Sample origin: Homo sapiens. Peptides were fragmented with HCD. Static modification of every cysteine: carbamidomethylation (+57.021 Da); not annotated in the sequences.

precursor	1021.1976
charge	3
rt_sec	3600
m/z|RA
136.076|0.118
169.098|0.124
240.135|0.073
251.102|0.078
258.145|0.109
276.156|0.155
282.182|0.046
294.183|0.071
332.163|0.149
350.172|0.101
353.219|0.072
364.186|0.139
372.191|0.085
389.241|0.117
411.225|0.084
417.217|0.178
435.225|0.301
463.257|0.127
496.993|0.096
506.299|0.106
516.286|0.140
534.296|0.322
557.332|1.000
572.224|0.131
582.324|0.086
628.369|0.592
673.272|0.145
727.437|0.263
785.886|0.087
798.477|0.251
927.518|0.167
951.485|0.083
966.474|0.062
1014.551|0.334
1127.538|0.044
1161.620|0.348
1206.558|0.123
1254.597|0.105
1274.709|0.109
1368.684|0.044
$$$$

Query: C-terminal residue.
Lysine, written K.

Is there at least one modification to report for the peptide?
Negative.

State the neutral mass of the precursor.
It comes to 3060.571 Da, via (m/z − 1.00728) × 3.

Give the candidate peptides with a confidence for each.
VSYLAPESEETPLTAAQLFSEAVAPAIEK
Match probability: 0.99
Close rivals: nothing close

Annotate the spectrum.
276.16 -> y2, 389.24 -> y3, 557.33 -> y5, 628.37 -> y6, 727.44 -> y7, 798.48 -> y8, 927.52 -> y9, 1014.55 -> y10, 1161.62 -> y11, 1274.71 -> y12, 350.17 -> b3, 463.26 -> b4, 534.30 -> b5, 1206.56 -> b11, 258.15 -> y2-H2O, 169.10 -> b2-H2O, 332.16 -> b3-H2O, 516.29 -> b5-H2O, 506.30 -> a5, 240.14 -> internal-APA, 251.10 -> internal-SY, 282.18 -> internal-LAP, 353.22 -> internal-APAI, 364.19 -> internal-SYL, 372.19 -> internal-TAAQ, 411.23 -> internal-LAPE, 435.23 -> internal-SYLA, 572.22 -> internal-PESEE, 582.32 -> internal-PLTAAQ, 673.27 -> internal-PESEET, 136.08 -> Y immonium

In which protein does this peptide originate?
Large ribosomal subunit protein mL41 (MRPL41, Q8IXM3), residues 74 to 102.